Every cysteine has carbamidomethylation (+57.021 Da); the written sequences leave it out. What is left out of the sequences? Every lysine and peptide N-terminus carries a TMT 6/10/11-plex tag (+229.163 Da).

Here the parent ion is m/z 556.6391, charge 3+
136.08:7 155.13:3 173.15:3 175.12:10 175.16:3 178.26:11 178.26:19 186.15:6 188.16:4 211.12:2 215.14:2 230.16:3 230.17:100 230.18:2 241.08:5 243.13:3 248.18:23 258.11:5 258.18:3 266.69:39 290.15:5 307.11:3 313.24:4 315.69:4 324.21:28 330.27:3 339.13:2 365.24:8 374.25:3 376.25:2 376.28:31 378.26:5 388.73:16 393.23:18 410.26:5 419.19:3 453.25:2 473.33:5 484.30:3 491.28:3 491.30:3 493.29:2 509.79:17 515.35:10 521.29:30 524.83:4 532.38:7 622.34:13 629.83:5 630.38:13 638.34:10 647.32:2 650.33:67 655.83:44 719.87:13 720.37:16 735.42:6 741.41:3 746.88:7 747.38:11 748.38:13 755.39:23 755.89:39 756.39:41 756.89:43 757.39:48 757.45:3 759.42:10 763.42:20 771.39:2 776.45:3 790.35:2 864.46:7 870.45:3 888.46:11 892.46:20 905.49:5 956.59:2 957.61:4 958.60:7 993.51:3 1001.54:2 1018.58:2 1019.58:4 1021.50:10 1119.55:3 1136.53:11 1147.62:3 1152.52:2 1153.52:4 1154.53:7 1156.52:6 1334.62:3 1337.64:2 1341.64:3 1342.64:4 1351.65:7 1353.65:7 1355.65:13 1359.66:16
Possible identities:
  YQEIEEDRK (0.99)
Modified residues: only the fixed ones; Precursor error: +1.4 ppm; Intensity explained: 49%; Cleavages seen: 8 of 8; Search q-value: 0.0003; Residues whose order the peaks leave open: none
Assigned peaks:
* 136.08 = imm Y
* 230.17 = tag ion
* 258.18 = y2-NH3^2
* 266.69 = y2^2
* 315.69 = y3-NH3^2
* 324.21 = y3^2
* 365.24 = a1
* 376.28 = y1
* 388.73 = y4^2
* 393.23 = b1
* 453.25 = y5^2
* 493.29 = a2
* 509.79 = y6^2
* 515.35 = y2-NH3
* 521.29 = b2
* 532.38 = y2
* 622.34 = a3
* 629.83 = y8-NH3^2
* 630.38 = y3-NH3
* 638.34 = y8^2
* 650.33 = b3
* 735.42 = a4
* 759.42 = y4-NH3
* 763.42 = b4
* 776.45 = y4
* 864.46 = a5
* 888.46 = y5-NH3
* 892.46 = b5
* 905.49 = y5
* 993.51 = a6
* 1001.54 = y6-NH3
* 1018.58 = y6
* 1021.50 = b6
* 1136.53 = b7
* 1147.62 = y7

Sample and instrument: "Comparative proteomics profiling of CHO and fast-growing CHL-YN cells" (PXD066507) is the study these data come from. Organism: Cricetulus griseus. Recorded for this sample: tmt channels: CHO-K1-IgG cells, CHL-YN-IgG cells, lung tissue (triplicates); fraction: 23. Protease: trypsin. Which instrument and fragmentation? Orbitrap Fusion Lumos and HCD.